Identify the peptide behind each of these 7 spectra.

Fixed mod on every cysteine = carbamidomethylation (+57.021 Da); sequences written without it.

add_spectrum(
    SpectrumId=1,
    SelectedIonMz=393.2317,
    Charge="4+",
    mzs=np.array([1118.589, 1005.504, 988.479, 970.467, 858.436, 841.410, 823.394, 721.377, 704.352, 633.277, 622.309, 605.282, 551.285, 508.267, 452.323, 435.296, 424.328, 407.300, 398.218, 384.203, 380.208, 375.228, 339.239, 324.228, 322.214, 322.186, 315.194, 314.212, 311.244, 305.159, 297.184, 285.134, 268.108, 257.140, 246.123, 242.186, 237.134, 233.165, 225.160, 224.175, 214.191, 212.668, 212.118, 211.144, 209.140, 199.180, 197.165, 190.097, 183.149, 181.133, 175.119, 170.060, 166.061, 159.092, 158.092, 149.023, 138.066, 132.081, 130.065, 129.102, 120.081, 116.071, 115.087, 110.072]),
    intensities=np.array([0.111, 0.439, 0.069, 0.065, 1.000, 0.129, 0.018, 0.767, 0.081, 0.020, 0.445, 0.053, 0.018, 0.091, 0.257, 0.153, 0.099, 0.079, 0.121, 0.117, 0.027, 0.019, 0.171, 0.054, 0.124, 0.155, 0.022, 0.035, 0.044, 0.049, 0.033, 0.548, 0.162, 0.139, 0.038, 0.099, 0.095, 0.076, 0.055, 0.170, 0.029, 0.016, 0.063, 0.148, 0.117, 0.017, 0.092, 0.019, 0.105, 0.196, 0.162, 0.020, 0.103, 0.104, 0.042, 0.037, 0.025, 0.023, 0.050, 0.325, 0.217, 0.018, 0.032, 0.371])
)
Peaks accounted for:
m/z 175.119: y1
m/z 322.186: y2
m/z 508.267: y3
m/z 622.309: y4
m/z 721.377: y5
m/z 858.436: y6
m/z 1005.504: y7
m/z 1118.589: y8
m/z 242.186: b2
m/z 339.239: b3
m/z 452.323: b4
m/z 158.092: y1-NH3
m/z 305.159: y2-NH3
m/z 246.123: y3-NH3++
m/z 605.282: y4-NH3
m/z 704.352: y5-NH3
m/z 841.410: y6-NH3
m/z 988.479: y7-NH3
m/z 551.285: y8-NH3++
m/z 224.175: b2-H2O
m/z 225.160: b2-NH3
m/z 322.214: b3-NH3
m/z 435.296: b4-NH3
m/z 214.191: a2
m/z 311.244: a3
m/z 424.328: a4
m/z 183.149: int. LP-CO
m/z 209.140: int. HV-CO
m/z 211.144: int. LP
m/z 237.134: int. HV
m/z 257.140: int. FH-CO
m/z 285.134: int. FH
m/z 324.228: int. LPL
m/z 384.203: int. FHV
m/z 398.218: int. IFH
m/z 110.072: immonium H
m/z 120.081: immonium F
m/z 159.092: immonium W
Possible sequences:
1. KLPLIFHVNWFR (99%)
Cleavages seen: 10 of 11
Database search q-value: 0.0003

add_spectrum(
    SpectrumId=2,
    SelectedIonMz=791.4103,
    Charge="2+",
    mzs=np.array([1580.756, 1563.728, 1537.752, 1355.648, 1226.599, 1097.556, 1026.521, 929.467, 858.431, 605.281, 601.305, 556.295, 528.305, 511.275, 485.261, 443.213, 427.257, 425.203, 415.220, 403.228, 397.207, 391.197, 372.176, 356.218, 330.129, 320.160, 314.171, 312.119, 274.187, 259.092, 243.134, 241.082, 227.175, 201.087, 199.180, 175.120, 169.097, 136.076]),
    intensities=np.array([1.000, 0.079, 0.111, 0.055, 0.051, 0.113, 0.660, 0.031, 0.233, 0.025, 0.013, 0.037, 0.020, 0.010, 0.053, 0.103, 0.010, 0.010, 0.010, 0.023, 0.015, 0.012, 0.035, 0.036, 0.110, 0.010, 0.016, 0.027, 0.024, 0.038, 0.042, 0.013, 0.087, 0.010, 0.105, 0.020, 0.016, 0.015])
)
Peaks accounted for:
m/z 175.120: y1
m/z 274.187: y2
m/z 403.228: y3
m/z 858.431: y8
m/z 929.467: y9
m/z 1026.521: y10
m/z 1097.556: y11
m/z 1226.599: y12
m/z 1355.648: y13
m/z 227.175: b2
m/z 356.218: b3
m/z 485.261: b4
m/z 556.295: b5
m/z 199.180: a2
m/z 528.305: a5
m/z 169.097: int. AP
m/z 201.087: int. EA
m/z 241.082: int. EE-H2O
m/z 243.134: int. IE
m/z 259.092: int. EE
m/z 312.119: int. EEA-H2O
m/z 330.129: int. EEA
m/z 372.176: int. IEE
m/z 443.213: int. IEEA
Possible sequences:
1. IIEEAPAPGVSDEVR (99%)
Cleavages seen: 9 of 14
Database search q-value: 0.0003

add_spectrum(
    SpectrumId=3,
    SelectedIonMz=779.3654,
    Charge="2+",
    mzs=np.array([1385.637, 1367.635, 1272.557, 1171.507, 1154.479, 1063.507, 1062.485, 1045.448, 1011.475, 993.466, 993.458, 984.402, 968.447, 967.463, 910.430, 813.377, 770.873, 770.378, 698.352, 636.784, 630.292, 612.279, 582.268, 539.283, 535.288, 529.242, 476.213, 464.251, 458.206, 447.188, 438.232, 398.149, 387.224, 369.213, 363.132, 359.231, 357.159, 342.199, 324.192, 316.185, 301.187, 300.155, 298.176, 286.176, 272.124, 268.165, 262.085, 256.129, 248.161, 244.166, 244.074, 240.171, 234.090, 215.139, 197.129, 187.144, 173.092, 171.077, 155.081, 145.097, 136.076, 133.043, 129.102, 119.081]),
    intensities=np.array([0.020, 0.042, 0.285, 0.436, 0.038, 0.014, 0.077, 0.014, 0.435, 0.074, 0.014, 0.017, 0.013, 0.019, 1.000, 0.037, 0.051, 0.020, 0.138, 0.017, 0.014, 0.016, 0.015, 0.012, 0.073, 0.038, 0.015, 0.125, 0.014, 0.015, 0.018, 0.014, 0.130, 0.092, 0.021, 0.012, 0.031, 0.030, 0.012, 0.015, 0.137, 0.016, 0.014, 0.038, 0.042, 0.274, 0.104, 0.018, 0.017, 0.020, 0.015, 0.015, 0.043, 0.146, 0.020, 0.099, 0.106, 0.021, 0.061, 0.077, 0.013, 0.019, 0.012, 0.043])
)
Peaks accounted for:
m/z 244.166: y2
m/z 301.187: y3
m/z 464.251: y4
m/z 535.288: y5
m/z 698.352: y6
m/z 813.377: y7
m/z 910.430: y8
m/z 1011.475: y9
m/z 1171.507: y10
m/z 1272.557: y11
m/z 636.784: y11++
m/z 1385.637: y12
m/z 173.092: b2
m/z 286.176: b3
m/z 387.224: b4
m/z 129.102: y1-H2O
m/z 993.466: y9-H2O
m/z 1154.479: y10-NH3
m/z 1367.635: y12-H2O
m/z 155.081: b2-H2O
m/z 268.165: b3-H2O
m/z 369.213: b4-H2O
m/z 529.242: b5-H2O
m/z 630.292: b6-H2O
m/z 145.097: a2
m/z 359.231: a4
m/z 187.144: int. TL-CO
m/z 197.129: int. TL-H2O
m/z 215.139: int. TL
m/z 234.090: int. TC-CO
m/z 244.074: int. TC-H2O
m/z 262.085: int. TC
m/z 298.176: int. TLT-H2O
m/z 316.185: int. TLT
m/z 363.132: int. TCT
m/z 447.188: int. PDYA
m/z 133.043: immonium C(cam)
m/z 136.076: immonium Y
Possible sequences:
1. ATLTCTPDYAYGPK (99%)
Cleavages seen: 11 of 13
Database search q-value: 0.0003

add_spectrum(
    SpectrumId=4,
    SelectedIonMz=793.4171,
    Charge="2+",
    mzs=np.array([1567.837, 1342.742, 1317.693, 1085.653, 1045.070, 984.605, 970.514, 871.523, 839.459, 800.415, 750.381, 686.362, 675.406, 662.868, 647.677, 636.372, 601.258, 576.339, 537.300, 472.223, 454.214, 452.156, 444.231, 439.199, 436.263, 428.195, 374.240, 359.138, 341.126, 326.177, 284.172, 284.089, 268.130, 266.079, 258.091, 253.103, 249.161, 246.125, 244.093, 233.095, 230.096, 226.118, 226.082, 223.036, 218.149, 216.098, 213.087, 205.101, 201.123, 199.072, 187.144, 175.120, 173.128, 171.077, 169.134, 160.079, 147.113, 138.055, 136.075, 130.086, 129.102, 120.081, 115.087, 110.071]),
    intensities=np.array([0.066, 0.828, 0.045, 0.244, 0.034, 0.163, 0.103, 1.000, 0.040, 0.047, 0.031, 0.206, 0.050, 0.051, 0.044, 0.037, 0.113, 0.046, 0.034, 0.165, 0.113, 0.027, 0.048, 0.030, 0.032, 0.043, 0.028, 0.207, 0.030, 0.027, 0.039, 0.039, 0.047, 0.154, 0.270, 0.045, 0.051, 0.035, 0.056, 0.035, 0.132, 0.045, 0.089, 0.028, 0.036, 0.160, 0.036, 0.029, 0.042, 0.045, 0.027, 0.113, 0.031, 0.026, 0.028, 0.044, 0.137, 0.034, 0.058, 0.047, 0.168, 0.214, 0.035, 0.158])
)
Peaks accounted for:
m/z 147.113: y1
m/z 218.149: y2
m/z 576.339: y6
m/z 675.406: y7
m/z 871.523: y9
m/z 436.263: y9++
m/z 984.605: y10
m/z 1085.653: y11
m/z 1342.742: y13
m/z 244.093: b2
m/z 129.102: y1-H2O
m/z 130.086: y1-NH3
m/z 201.123: y2-NH3
m/z 662.868: y13-H2O++
m/z 226.082: b2-H2O
m/z 216.098: a2
m/z 230.096: int. PC-CO
m/z 258.091: int. PC
m/z 341.126: int. PCT-H2O
m/z 359.138: int. PCT
m/z 472.223: int. PCTL
Possible sequences:
1. NEPCTLPVVASTVAK (99%)
Cleavages seen: 8 of 14
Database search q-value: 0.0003

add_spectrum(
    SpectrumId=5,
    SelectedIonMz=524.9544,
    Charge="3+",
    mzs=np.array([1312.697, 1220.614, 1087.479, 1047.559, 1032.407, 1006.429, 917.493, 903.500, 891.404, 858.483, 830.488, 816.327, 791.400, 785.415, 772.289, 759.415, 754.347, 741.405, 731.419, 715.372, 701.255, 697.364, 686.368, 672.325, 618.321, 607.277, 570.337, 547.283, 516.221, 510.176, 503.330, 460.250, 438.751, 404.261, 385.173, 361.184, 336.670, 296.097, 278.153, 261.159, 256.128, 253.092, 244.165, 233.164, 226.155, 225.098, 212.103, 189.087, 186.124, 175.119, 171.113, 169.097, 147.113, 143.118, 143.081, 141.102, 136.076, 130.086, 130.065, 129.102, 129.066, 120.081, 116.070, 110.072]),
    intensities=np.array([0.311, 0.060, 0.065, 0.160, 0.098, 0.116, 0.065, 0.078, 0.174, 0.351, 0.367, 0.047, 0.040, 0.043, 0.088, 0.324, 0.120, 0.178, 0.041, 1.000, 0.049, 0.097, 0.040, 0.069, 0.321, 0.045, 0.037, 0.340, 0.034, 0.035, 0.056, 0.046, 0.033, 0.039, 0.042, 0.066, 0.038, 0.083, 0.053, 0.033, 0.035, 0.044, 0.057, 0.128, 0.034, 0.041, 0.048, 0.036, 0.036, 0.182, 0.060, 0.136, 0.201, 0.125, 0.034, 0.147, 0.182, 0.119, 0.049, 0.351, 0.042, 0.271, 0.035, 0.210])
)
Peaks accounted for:
m/z 175.119: y1
m/z 361.184: y3
m/z 460.250: y4
m/z 547.283: y5
m/z 618.321: y6
m/z 715.372: y7
m/z 1312.697: y13
m/z 261.159: b2
m/z 759.415: b7
m/z 858.483: b8
m/z 697.364: y7-H2O
m/z 741.405: b7-H2O
m/z 233.164: a2
m/z 731.419: a7
m/z 830.488: a8
m/z 141.102: int. PA-CO
m/z 169.097: int. PA
m/z 256.128: int. PAS
m/z 120.081: immonium F
Possible sequences:
1. FISRPASVPASVGER (99%)
Cleavages seen: 8 of 14
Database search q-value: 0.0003

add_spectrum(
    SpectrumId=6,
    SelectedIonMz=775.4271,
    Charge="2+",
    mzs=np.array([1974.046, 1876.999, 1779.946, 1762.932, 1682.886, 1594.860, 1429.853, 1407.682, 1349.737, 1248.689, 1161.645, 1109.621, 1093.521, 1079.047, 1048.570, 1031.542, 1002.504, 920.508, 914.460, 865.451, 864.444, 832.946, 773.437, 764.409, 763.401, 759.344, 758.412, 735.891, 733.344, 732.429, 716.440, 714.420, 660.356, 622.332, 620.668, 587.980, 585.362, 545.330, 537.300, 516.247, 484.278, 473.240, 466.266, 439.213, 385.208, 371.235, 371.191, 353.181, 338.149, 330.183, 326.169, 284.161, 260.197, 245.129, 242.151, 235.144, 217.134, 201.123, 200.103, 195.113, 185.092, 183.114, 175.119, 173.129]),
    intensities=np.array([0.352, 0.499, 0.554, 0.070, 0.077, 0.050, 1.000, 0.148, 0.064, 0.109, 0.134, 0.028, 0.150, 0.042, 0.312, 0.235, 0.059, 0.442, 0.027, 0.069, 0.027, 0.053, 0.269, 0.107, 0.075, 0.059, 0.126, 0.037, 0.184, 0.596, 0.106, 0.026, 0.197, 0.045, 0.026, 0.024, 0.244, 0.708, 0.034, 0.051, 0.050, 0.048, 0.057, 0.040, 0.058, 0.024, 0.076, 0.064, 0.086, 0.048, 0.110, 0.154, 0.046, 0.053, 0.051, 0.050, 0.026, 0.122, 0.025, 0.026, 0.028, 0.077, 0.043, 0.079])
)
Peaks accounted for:
m/z 260.197: y2
m/z 545.330: y5
m/z 660.356: y6
m/z 773.437: y7
m/z 920.508: y8
m/z 1048.570: y9
m/z 1161.645: y10
m/z 1248.689: y11
m/z 1349.737: y12
m/z 201.123: b2
m/z 1031.542: y9-NH3
m/z 183.114: b2-H2O
m/z 284.161: b3-H2O
m/z 371.191: b4-H2O
m/z 484.278: b5-H2O
m/z 173.129: a2
m/z 326.169: int. IDP
m/z 473.240: int. FIDP
Possible sequences:
1. VTTSLQFIDPSTLK (99%)
Cleavages seen: 9 of 13
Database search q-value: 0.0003

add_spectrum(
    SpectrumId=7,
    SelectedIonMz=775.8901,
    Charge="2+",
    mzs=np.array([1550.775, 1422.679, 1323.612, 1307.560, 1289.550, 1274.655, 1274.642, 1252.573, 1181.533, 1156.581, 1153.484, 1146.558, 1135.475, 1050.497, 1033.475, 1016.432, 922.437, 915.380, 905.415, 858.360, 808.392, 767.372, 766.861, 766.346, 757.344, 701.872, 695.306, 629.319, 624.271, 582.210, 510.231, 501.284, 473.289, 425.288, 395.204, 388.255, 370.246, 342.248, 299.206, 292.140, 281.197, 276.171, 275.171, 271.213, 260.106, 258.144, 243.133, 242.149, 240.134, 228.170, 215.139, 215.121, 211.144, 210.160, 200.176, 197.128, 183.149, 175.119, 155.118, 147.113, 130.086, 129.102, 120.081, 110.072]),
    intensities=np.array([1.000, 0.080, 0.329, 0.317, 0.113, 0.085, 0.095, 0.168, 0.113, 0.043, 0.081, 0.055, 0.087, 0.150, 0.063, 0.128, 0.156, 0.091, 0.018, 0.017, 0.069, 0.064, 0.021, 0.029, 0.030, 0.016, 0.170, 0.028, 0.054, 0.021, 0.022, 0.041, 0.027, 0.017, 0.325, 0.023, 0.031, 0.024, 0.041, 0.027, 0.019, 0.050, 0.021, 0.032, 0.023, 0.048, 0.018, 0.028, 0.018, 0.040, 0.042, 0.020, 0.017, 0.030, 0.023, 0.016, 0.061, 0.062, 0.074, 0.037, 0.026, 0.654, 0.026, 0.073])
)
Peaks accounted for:
m/z 175.119: y1
m/z 395.204: y3
m/z 510.231: y4
m/z 624.271: y5
m/z 695.306: y6
m/z 808.392: y7
m/z 922.437: y8
m/z 1050.497: y9
m/z 1181.533: y10
m/z 1252.573: y11
m/z 1323.612: y12
m/z 1422.679: y13
m/z 228.170: b2
m/z 299.206: b3
m/z 370.246: b4
m/z 501.284: b5
m/z 1156.581: b11
m/z 905.415: y8-NH3
m/z 1033.475: y9-NH3
m/z 210.160: b2-H2O
m/z 211.144: b2-NH3
m/z 281.197: b3-H2O
m/z 200.176: a2
m/z 271.213: a3
m/z 342.248: a4
m/z 473.289: a5
m/z 767.372: prec-NH3++
m/z 1550.775: prec
m/z 242.149: int. VAA
Possible sequences:
1. KVAAMQNLANDGYR (99%)
Cleavages seen: 12 of 13
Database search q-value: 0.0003

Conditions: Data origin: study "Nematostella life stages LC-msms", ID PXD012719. Taxonomy: Nematostella vectensis. The study compares proteomes, especially toxin abundances, across life stages of the sea anemone Nematostella vectensis. Unfertilized eggs (4 replicates) were re-run separately from other stages to avoid carry-over of abundant adult toxins, and one adult female sample was re-run for comparability with the earlier dataset. Proteins were proteolysed with trypsin. Acquired on Q Exactive. Note that fragments of known charge are reported as if singly charged.